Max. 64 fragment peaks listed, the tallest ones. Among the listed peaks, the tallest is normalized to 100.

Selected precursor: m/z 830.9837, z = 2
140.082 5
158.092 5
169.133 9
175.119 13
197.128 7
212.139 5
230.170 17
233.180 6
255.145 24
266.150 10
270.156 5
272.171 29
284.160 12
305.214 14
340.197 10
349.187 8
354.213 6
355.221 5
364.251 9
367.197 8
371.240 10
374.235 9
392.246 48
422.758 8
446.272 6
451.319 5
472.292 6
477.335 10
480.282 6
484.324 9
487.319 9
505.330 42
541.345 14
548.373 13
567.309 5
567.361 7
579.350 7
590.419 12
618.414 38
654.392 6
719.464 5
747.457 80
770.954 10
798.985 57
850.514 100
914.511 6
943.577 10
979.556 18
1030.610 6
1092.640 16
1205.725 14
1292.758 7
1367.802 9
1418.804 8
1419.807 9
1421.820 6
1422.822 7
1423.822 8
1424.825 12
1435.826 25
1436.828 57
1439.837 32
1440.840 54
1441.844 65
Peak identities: 175.119 -> y(1) +R | 272.171 -> y(2) +P | 371.240 -> y(3) +V | 484.324 -> y(4) +I | 914.511 -> y(8) | 392.246 -> b(1) +[+304.2071]-S | 505.330 -> b(2) +L | 618.414 -> b(3) +I | 747.457 -> b(4) +E | 943.577 -> b(6) +PV | 1030.610 -> b(7) +S | 158.092 -> y(1)-NH3 | 255.145 -> y(2)-NH3 | 354.213 -> y(3)-NH3 | 567.361 -> y(5)-CH4SO | 654.392 -> y(6)-CH4SO | 850.514 -> y(8)-CH4SO | 979.556 -> y(9)-CH4SO | 1092.640 -> y(10)-CH4SO | 1205.725 -> y(11)-CH4SO | 487.319 -> b(2)-H2O | 364.251 -> a(1) | 477.335 -> a(2) | 590.419 -> a(3) | 719.464 -> a(4) | 798.985 -> p-CH4SO^2 | 266.150 -> int(PVS-H2O) | 284.160 -> int(PVS) | 305.214 -> tag ion
Sequence: [+304.2071]-SLIEPVSM[+15.9949]IVPR (prob. 0.99)
Molecular formula: C68[13C]7H130N16[15N]2O21S | Theoretical neutral mass: 1659.9554 Da | Mass error: -1.5 ppm | Matched intensity: 57% | Cleavages seen: 10 of 11 | Order not shown by the fragments: P5-V6

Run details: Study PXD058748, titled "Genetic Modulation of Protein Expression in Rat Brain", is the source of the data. Sample organism: Rattus norvegicus. The proteins were cleaved with trypsin. Fragmentation: HCD; instrument: Orbitrap Fusion.